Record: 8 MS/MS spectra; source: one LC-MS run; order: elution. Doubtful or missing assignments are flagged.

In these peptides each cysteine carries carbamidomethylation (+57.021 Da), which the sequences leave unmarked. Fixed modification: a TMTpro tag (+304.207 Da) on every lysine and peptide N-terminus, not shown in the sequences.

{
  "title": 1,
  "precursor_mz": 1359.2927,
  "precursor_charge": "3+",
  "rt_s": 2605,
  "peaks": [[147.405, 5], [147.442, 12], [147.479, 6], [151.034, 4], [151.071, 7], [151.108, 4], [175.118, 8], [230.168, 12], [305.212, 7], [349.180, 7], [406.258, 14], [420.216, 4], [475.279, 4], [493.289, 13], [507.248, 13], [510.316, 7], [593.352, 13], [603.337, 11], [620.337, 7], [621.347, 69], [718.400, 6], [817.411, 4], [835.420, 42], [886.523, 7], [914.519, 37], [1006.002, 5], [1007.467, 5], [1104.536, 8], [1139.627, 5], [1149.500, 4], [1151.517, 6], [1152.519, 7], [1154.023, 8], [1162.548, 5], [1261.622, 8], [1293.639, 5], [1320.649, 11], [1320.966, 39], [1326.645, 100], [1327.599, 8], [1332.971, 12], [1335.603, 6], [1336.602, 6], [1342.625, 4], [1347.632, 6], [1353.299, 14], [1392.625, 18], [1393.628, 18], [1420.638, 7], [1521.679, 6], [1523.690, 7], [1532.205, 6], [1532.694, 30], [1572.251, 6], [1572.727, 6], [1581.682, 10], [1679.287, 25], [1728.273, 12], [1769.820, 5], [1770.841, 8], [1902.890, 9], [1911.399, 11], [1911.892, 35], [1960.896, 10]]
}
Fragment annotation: 175.118 is y1 +R, 349.180 is y3 +SS, 420.216 is y4 +A, 507.248 is y5 +S, 620.337 is y6 +L, 835.420 is y8 +SQ, 1007.467 is y10 +GD, 1151.517 is y12 +GS, 1335.603 is y14 +PS, 1392.625 is y15 +G, 1521.679 is y16 +E, 1006.002 is y18^2+ +GK, 406.258 is b1 +T, 493.289 is b2 +S, 621.347 is b3 +Q, 718.400 is b4 +P, 914.519 is b6 +PV, 1139.627 is b8 +PQ, 1728.273 is b28^2+, 817.411 is y8-18, 1104.536 is y20-98^2+, 1532.205 is y28-98^2+, 475.279 is b2-18, 603.337 is b3-18, 1679.287 is b28-98^2+, 593.352 is a3, 886.523 is a6, 305.212 is tag ion, 1152.519 is y12 isotope, 1336.602 is y14 isotope, 1393.628 is y15 isotope, 1532.694 is y28-98^2+ isotope
Hits: {"TSQPPVPQGEAEEDS(ph)QGKEGPSGSGDSQLSASSR as its M+1 isotope": 0.55, "TSQPPVPQGEAEEDS(ph)Q(deam)GKEGPSGSGDSQLSASSR": 0.40}
The 1 Da shift has two readings: isotope or deamidation.
Observed mass: 4074.856 Da (M+1 peak)

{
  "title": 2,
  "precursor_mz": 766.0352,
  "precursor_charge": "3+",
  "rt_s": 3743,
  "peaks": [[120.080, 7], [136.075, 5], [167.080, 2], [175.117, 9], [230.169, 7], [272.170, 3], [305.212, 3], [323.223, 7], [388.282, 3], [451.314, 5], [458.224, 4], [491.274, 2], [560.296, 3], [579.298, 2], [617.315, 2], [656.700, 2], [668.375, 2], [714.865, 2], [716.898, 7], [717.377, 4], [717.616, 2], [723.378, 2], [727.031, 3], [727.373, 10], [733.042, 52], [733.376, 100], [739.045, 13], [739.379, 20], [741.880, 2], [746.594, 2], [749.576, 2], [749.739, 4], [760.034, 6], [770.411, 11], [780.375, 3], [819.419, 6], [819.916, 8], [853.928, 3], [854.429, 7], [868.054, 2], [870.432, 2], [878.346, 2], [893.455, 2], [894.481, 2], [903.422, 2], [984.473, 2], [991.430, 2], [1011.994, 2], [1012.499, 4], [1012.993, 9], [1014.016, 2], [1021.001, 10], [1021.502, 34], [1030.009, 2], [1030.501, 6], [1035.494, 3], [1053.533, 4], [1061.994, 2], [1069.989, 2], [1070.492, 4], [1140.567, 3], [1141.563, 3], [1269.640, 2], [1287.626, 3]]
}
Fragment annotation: 175.117 is y1 +R, 770.411 is y7, 579.298 is y11^2+, 819.419 is y15^2+, 491.274 is b2 +AD, 878.346 is b5 +S(ph)GY, 991.430 is b6 +L, 1053.533 is y10-17, 1140.567 is y11-17, 1287.626 is y12-17, 853.928 is y16-98^2+, 560.296 is b3-98, 617.315 is b4-98, 780.375 is b5-98, 893.455 is b6-98, 1011.994 is b17-98^2+, 733.042 is p-98^3+, 760.034 is p-17^3+, 120.080 is Imm-F, 136.075 is Imm-Y, 305.212 is tag ion, 733.376 is p-98^3+ isotope, 819.916 is y15^2+ isotope, 854.429 is y16-98^2+ isotope, 1012.499 is b17-98^2+ isotope, 1012.993 is b17-98^2+ 2nd isotope, 1141.563 is y11-17 isotope
Hits: {"ADS(ph)GYLFSGSRPPSQVSR as its M+1 isotope": 0.90}
Elemental formula: C90[13C]7H153N26[15N]2O34P
Observed mass: 2295.084 Da (M+1 peak)
Order taken from the database: A1-D2, G4-Y5, S8-R11, P12-S17

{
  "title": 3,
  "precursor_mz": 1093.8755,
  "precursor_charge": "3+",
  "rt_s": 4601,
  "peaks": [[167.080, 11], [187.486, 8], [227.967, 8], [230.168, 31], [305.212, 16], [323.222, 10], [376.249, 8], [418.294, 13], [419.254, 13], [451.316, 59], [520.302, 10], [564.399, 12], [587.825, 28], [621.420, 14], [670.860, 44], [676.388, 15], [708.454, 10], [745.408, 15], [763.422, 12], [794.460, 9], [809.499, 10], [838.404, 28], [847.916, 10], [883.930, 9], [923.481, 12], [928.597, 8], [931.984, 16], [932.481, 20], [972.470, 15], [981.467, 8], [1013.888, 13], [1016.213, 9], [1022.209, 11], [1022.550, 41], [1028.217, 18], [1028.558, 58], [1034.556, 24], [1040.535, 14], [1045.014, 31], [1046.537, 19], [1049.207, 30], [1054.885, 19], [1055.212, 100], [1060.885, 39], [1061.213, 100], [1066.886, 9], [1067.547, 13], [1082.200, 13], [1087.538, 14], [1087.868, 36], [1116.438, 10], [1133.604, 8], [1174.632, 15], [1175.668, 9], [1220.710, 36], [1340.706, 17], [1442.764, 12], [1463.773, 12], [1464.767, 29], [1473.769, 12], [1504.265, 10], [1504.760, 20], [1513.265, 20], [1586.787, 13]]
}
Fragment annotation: 451.316 is y1 +K, 564.399 is y2 +L, 621.420 is y3 +G, 708.454 is y4 +S, 809.499 is y5 +T, 1220.710 is y9, 419.254 is b1 +N, 520.302 is b2 +T, 676.388 is b4 +GV, 763.422 is b5 +S, 1174.632 is b9, 587.825 is b9^2+, 745.408 is b5-18, 1340.706 is b11-98, 670.860 is b11-98^2+, 838.404 is b14-98^2+, 1060.885 is p-98^3+, 1087.538 is p-18^3+, 1087.868 is p-17^3+, 305.212 is tag ion, 1061.213 is p-98^3+ isotope
Hits: {"NTGVSPASRPS(ph)PGT(ph)PTSPSNLTSGLK as its M+1 isotope": 0.85, "NTGVSPASRPS(ph)PGTPTS(ph)PSNLTSGLK as its M+1 isotope": 0.10}
The peaks do not settle the modification site.
Elemental formula: C121[13C]14H228N34[15N]4O51P2
Observed mass: 3278.605 Da (M+1 peak)
Order taken from the database: G3-V4, P6-R9, P10-S17, P18-L21

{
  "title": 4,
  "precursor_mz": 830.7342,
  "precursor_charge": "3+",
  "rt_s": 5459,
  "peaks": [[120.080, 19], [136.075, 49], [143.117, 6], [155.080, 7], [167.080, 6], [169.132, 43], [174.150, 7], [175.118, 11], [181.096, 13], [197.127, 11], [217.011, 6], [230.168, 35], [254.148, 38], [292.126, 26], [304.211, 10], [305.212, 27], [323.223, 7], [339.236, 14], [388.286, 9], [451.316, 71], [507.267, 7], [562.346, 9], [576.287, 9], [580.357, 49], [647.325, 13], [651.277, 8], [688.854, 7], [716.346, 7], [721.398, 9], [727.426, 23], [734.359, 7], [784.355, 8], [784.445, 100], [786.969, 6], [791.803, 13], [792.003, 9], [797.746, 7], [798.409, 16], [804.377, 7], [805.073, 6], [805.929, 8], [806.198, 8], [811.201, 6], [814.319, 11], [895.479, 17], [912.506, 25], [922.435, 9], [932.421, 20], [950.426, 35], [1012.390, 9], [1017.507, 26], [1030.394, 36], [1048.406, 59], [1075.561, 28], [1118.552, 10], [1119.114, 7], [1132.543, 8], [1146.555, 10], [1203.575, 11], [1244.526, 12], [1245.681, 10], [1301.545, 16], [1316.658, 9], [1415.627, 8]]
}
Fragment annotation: 451.316 is y1 +K, 580.357 is y2 +E, 727.426 is y3 +F, 784.445 is y4 +G, 912.506 is y5 +Q, 1075.561 is y6 +Y, 721.398 is y10^2+, 507.267 is b2 +SD, 1048.406 is b7, 1244.526 is b9 +PV, 1301.545 is b10 +G, 562.346 is y2-18, 895.479 is y5-17, 576.287 is b3-98, 647.325 is b4-98, 734.359 is b5-98, 814.319 is b5-18, 950.426 is b7-98, 1030.394 is b7-18, 1146.555 is b9-98, 1203.575 is b10-98, 1316.658 is b11-98, 797.746 is p-98^3+, 169.132 is int. PV-28, 197.127 is int. PV, 254.148 is int. PVG, 292.126 is int. YQ, 120.080 is Imm-F, 136.075 is Imm-Y, 305.212 is tag ion
Hits: {"SDS(ph)ASSEPVGIYQGFEK as its M+1 isotope": 0.90, "SDSAS(ph)SEPVGIYQGFEK as its M+1 isotope": 0.05}
The peaks do not settle the modification site.
Elemental formula: C94[13C]14H168N21[15N]4O39P
Observed mass: 2489.181 Da (M+1 peak)
Order taken from the database: S1-D2, S3-E7, P8-V9

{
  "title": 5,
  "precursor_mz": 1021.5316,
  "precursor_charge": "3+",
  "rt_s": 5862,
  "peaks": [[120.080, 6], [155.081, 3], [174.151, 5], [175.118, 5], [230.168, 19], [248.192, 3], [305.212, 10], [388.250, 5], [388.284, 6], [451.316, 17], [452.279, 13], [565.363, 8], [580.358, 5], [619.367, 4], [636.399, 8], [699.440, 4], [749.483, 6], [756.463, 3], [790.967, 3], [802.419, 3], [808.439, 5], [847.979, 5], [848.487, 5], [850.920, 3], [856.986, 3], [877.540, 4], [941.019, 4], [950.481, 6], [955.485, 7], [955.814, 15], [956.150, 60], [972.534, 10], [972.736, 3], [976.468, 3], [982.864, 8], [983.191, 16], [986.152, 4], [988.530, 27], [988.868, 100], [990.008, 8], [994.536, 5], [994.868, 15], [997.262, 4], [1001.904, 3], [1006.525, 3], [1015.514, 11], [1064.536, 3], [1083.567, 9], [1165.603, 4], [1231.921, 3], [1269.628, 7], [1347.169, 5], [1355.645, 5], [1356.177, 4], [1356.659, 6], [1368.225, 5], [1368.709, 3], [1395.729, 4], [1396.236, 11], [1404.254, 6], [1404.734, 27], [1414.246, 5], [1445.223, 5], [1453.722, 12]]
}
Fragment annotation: 451.316 is y1 +K, 580.358 is y2 +E, 808.439 is y4 +NN, 1083.567 is y6 +FQ, 1269.628 is y8 +AD, 452.279 is b1 +F, 565.363 is b2 +L, 636.399 is b3 +A, 749.483 is b4 +L, 877.540 is b5 +Q, 990.008 is b12^2+, 847.979 is b10-98^2+, 941.019 is b12-98^2+, 988.530 is p-98^3+, 1015.514 is p-17^3+, 120.080 is Imm-F, 305.212 is tag ion, 848.487 is b10-98^2+ isotope, 988.868 is p-98^3+ isotope
Hits: {"FLALQS(ph)KNSDADFQNNEK as its M+1 isotope": 0.50, "FLALQSKNS(ph)DADFQNNEK as its M+1 isotope": 0.45}
The peaks do not settle the modification site.
Observed mass: 3061.573 Da (M+1 peak)

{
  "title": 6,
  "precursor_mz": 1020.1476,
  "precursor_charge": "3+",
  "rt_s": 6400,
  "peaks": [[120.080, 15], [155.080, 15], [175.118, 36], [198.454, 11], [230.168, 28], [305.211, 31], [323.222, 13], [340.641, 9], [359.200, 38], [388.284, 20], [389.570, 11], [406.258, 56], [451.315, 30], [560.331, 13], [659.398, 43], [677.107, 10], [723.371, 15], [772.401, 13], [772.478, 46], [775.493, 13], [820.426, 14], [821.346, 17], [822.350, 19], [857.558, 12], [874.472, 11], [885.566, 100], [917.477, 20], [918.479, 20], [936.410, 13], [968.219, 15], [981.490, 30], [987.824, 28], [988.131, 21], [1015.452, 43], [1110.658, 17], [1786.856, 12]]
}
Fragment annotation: 175.118 is y1 +R, 359.200 is y3 +PS, 821.346 is y7, 1015.452 is y9 +PP, 406.258 is b1 +T, 560.331 is b3 +PG, 659.398 is b4 +V, 772.478 is b5 +L, 885.566 is b6 +L, 723.371 is y7-98, 820.426 is y8-98, 917.477 is y9-98, 155.080 is int. PG, 120.080 is Imm-F, 305.211 is tag ion, 822.350 is y7 isotope, 918.479 is y9-98 isotope
Hits: {"TPGVLLPGAGGAAGFGM(ox)TS(ph)PPPPTS(ph)PSR as its M+1 isotope": 0.80, "TPGVLLPGAGGAAGFGM(ox)T(ph)SPPPPTS(ph)PSR as its M+1 isotope": 0.05, "another sequence or form": 0.15}
The peaks do not settle the modification site.
Observed mass: 3057.421 Da (M+1 peak)

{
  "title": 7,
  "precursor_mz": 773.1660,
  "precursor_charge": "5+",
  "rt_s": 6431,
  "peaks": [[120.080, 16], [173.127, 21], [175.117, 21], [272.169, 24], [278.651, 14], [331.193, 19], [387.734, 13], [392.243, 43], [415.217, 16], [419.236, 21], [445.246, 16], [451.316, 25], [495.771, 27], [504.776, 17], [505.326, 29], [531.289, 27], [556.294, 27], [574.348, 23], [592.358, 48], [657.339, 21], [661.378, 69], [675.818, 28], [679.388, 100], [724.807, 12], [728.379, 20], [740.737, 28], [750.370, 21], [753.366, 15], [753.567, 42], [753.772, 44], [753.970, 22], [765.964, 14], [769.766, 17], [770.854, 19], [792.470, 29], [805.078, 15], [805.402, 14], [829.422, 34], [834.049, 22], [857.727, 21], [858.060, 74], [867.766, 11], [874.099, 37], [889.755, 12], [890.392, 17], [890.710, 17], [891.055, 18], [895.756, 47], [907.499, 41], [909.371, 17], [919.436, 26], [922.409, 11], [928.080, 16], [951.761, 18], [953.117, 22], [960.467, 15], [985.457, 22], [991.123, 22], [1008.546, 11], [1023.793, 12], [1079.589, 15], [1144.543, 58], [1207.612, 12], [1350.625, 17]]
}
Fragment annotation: 175.117 is y1 +R, 272.169 is y2 +P, 419.236 is y3 +F, 556.294 is y4 +H, 278.651 is y4^2+, 657.339 is y5 +T, 728.379 is y6 +A, 829.422 is y7 +T, 415.217 is y7^2+, 960.467 is y8 +M, 1144.543 is y10 +PS, 724.807 is y12^2+ +HS(ph), 890.392 is y23^3+, 928.080 is y24^3+ +L, 951.761 is y25^3+ +A, 985.457 is y26^3+ +T, 1023.793 is y27^3+ +D, 392.243 is b1 +S, 505.326 is b2 +L, 592.358 is b3 +S, 679.388 is b4 +S, 792.470 is b5 +L, 907.499 is b6 +D, 1008.546 is b7 +T, 1079.589 is b8 +A, 805.078 is b20^3+, 1350.625 is y12-98, 675.818 is y12-98^2+, 574.348 is b3-18, 661.378 is b4-18, 753.366 is p-98^5+, 120.080 is Imm-F, 753.567 is p-98^5+ isotope, 753.772 is p-98^5+ 2nd isotope, 753.970 is p-98^5+ 3rd isotope
Hits: {"SLSSLDTALAELRENHGQADHS(ph)PSMTATHFPR as its M+1 isotope": 0.60, "SLSSLDTALAELREN(deam)HGQADHS(ph)PSMTATHFPR": 0.30, "SLSSLDTALAELRENHGQ(deam)ADHS(ph)PSMTATHFPR": 0.10}
The 1 Da shift has two readings: isotope or deamidation.
Observed mass: 3860.794 Da (M+1 peak)

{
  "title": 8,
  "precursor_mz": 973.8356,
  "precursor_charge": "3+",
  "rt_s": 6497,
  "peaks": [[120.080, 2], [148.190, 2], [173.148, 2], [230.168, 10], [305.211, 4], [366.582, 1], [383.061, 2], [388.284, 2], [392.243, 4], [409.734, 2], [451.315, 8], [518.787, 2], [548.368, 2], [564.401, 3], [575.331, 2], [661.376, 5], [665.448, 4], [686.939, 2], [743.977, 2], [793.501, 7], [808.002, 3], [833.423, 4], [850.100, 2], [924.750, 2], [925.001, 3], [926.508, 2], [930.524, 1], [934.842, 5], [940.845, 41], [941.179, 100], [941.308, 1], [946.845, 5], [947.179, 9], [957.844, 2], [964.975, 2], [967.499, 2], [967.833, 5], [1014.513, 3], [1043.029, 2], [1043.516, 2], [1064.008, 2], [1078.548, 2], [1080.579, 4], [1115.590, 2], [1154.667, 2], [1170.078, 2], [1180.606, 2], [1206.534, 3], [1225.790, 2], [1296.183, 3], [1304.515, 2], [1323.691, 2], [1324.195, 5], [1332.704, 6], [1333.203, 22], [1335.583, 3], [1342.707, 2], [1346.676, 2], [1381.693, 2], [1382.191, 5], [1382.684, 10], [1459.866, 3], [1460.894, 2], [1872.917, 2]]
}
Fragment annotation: 451.315 is y1 +K, 564.401 is y2 +L, 665.448 is y3 +T, 793.501 is y5 +GA, 686.939 is y7^2+ +FK, 808.002 is y9^2+ +EL, 1080.579 is y14^2+, 392.243 is b1 +S, 1304.515 is b9, 661.376 is b4-98, 833.423 is b6-98, 1206.534 is b9-98, 1335.583 is b10-98, 1014.513 is b13-98^2+, 1043.029 is b14-98^2+, 1078.548 is b15-98^2+, 940.845 is p-98^3+, 967.499 is p-18^3+, 967.833 is p-17^3+, 120.080 is Imm-F, 305.211 is tag ion, 941.179 is p-98^3+ isotope
Hits: {"SSLS(ph)GDEEDELFKGATLK as its M+1 isotope": 0.80, "SS(ph)LSGDEEDELFKGATLK as its M+1 isotope": 0.20}
The peaks do not settle the modification site.
Observed mass: 2918.485 Da (M+1 peak)

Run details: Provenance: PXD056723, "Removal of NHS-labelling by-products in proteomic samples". The study covers Homo sapiens and Bos taurus. Experimental condition: strain: Expi293; material: cell line tryptic peptides; treatment: pooled quench conditions; extract: phosphopeptide enriched (Zr IMAC); pooled channels: Tris, hydroxylamine, methylamine quench. The digest was prepared with trypsin. Fragment spectra were generated by HCD and measured on Orbitrap Ascend.